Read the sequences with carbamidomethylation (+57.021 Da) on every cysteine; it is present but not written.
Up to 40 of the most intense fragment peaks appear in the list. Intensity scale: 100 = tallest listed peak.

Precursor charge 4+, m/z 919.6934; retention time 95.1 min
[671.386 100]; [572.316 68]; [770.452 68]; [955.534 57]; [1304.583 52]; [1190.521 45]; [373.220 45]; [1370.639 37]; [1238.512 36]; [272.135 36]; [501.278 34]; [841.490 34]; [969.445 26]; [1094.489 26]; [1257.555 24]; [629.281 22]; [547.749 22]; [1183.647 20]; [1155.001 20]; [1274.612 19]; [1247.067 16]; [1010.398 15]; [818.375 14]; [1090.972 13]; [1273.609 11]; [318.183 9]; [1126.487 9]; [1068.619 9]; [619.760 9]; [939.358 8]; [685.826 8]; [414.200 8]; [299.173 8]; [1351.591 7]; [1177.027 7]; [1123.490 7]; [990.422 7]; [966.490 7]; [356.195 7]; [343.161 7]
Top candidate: RN[+0.9840]AEQAFFEYIPMDHGASDAGAIDINAVVAQPTR (probable)
Mods: deamidation on N2 | Molecular formula: C160H243N45O53S | Calculated mass: 3674.7424 Da | Explained intensity: 85% | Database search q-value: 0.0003
Annotated peaks:
272.135 b2
299.173 internal INA
343.161 internal DIN
356.195 y3-NH3
373.220 y3
414.200 internal DINA
501.278 y4
547.749 b9++
572.316 y5
629.281 b10++
671.386 y6
685.826 b11++
770.452 y7
818.375 b7
841.490 y8
955.534 y9
969.445 b27+++
1068.619 y10
1090.972 b19++
1094.489 b9
1126.487 b20++
1155.001 b21++
1183.647 y11
1190.521 b22++
1247.067 b23++
1257.555 b10
1304.583 b24++
1370.639 b11

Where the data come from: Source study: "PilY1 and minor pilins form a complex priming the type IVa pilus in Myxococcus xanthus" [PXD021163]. The material is from Myxococcus xanthus DK 1622. Conditions of this sample: strain: DK1622 derivative. Protease for the digest: trypsin. Acquired on Q Exactive.